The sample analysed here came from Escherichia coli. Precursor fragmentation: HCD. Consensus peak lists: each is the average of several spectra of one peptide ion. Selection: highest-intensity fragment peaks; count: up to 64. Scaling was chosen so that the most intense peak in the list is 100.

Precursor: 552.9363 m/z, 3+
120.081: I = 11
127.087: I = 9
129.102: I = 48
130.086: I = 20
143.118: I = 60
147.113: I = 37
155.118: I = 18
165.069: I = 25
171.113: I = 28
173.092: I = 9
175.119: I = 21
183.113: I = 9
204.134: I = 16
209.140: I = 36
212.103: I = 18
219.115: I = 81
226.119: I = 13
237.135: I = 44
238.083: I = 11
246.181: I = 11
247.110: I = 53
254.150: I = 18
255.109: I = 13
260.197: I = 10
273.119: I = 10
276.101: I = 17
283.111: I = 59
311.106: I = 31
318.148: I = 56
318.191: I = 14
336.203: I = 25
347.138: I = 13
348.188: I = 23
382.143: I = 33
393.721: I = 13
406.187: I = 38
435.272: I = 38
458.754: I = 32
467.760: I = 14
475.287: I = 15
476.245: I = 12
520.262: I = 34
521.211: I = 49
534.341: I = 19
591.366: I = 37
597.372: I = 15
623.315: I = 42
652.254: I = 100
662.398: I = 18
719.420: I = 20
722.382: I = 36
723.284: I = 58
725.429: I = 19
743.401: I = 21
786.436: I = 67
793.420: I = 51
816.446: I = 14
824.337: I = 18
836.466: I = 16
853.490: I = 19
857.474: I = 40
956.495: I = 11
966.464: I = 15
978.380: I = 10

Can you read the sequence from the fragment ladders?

The precursor ion (m/z 552.9363, charge 3+) has a neutral mass of 1655.787 Da.

y series from the C-terminal end, starting value H2O + H+ (19.018):
y1 175.119: +156.101 = R
y3 406.187: +231.068 = maybe C + Q; order not shown
y4 521.211: +115.024 = D
y5 652.254: +131.043 = M
y6 723.284: +71.030 = A
y7 824.337: +101.053 = T
From the end of the y ladder to the whole peptide (MH+): 832.46 = an open gap

The b-ion series, read from the N-terminus, with a start of 1.007 (one proton):
b2 237.135: +236.128 = maybe H + V; order not shown
b3 336.203: +99.068 = V
b4 435.272: +99.069 = V
b5 534.341: +99.069 = V
b6 591.366: +57.025 = G
b7 662.398: +71.032 = A
b8 719.420: +57.022 = G

Between the cleavages of b 719.420 and y 824.337, by the precursor mass: 114.04 = N

Partial sequence: {236.128}VVVGAGNTAMD{231.068}R.

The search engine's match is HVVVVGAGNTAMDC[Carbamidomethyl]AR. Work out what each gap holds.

HV accounts for the 236.128 gap (calc. 236.127).
C[Carbamidomethyl]A accounts for the 231.068 gap (calc. 231.068).
Whole peptide: calculated 1655.787 Da, measured 1655.787.

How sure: 99%
Labelled peaks:
y5: 652.25
y6: 723.28
y4: 521.21
b2: 237.14
y3: 406.19
b4: 435.27
b6: 591.37
a2: 209.14
b10-H2O++: 458.75
b3: 336.20
y1: 175.12
b8: 719.42
b5: 534.34
y7: 824.34
b7: 662.40
b10++: 467.76
b3-H2O: 318.19
internal GNT-H2O: 255.11
internal GNT: 273.12
y9-NH3: 978.38